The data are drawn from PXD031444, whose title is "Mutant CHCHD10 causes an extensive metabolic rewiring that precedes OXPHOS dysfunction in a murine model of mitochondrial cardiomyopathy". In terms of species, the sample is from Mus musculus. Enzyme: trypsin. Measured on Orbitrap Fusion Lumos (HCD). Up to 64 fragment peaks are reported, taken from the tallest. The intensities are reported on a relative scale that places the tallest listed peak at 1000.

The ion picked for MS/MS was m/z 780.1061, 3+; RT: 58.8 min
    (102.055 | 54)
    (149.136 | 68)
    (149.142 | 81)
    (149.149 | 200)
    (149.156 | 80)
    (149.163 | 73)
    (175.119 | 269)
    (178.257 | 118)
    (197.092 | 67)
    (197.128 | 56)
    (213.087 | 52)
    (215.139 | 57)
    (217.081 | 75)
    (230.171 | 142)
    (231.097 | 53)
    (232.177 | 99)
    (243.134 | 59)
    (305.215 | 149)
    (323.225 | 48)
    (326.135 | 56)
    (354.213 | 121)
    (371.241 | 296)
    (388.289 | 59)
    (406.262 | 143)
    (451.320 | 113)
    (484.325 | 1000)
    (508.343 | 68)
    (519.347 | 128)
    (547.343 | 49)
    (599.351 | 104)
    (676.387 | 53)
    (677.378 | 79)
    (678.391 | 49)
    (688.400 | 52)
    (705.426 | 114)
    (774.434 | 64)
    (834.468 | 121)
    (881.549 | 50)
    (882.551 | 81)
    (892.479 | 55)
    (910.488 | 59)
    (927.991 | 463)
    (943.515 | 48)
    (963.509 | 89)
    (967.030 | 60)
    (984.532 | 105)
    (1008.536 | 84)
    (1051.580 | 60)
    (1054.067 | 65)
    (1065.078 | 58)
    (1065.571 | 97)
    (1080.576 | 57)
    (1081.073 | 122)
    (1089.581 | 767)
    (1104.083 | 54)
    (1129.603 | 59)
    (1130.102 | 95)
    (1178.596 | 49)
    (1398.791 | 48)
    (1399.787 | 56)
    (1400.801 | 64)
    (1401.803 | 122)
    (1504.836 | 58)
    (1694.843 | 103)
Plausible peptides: {"[TMTpro]-TLWEESQK[TMTpro]EDIPVR": "confident"}
Chemical formula: C92[13C]14H170N22[15N]4O32; Error: +5.9 ppm; Explained intensity: 49%; Backbone bonds with an ion: 10 of 13; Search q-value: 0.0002; Source protein: Myosin light chain kinase 3 (Mylk3, Q3UIZ8); Residues: 190-203; Taxon: Mus musculus
Fragment ions:
    (102.055 | 54) (imm E)
    (149.136 | 68) (unknown)
    (149.142 | 81) (unknown)
    (149.149 | 200) (unknown)
    (149.156 | 80) (unknown)
    (149.163 | 73) (unknown)
    (175.119 | 269) (y1)
    (178.257 | 118) (unknown)
    (197.092 | 67) (unknown)
    (197.128 | 56) (internal PV)
    (213.087 | 52) (unknown)
    (215.139 | 57) (unknown)
    (217.081 | 75) (internal ES)
    (230.171 | 142) (unknown)
    (231.097 | 53) (unknown)
    (232.177 | 99) (unknown)
    (243.134 | 59) (unknown)
    (305.215 | 149) (cleaved tag)
    (323.225 | 48) (unknown)
    (326.135 | 56) (unknown)
    (354.213 | 121) (y3-NH3)
    (371.241 | 296) (y3)
    (388.289 | 59) (unknown)
    (406.262 | 143) (b1)
    (451.320 | 113) (unknown)
    (484.325 | 1000) (y4)
    (508.343 | 68) (unknown)
    (519.347 | 128) (b2)
    (547.343 | 49) (unknown)
    (599.351 | 104) (y5)
    (676.387 | 53) (unknown)
    (677.378 | 79) (internal K[TMTpro]ED)
    (678.391 | 49) (unknown)
    (688.400 | 52) (y9++)
    (705.426 | 114) (b3)
    (774.434 | 64) (parent-NH3+++)
    (834.468 | 121) (b4)
    (881.549 | 50) (unknown)
    (882.551 | 81) (unknown)
    (892.479 | 55) (unknown)
    (910.488 | 59) (y12++)
    (927.991 | 463) (b10++)
    (943.515 | 48) (unknown)
    (963.509 | 89) (b5)
    (967.030 | 60) (y13++)
    (984.532 | 105) (b11++)
    (1008.536 | 84) (unknown)
    (1051.580 | 60) (unknown)
    (1054.067 | 65) (unknown)
    (1065.078 | 58) (unknown)
    (1065.571 | 97) (unknown)
    (1080.576 | 57) (unknown)
    (1081.073 | 122) (unknown)
    (1089.581 | 767) (unknown)
    (1104.083 | 54) (unknown)
    (1129.603 | 59) (unknown)
    (1130.102 | 95) (unknown)
    (1178.596 | 49) (b7)
    (1398.791 | 48) (unknown)
    (1399.787 | 56) (unknown)
    (1400.801 | 64) (unknown)
    (1401.803 | 122) (unknown)
    (1504.836 | 58) (y10)
    (1694.843 | 103) (unknown)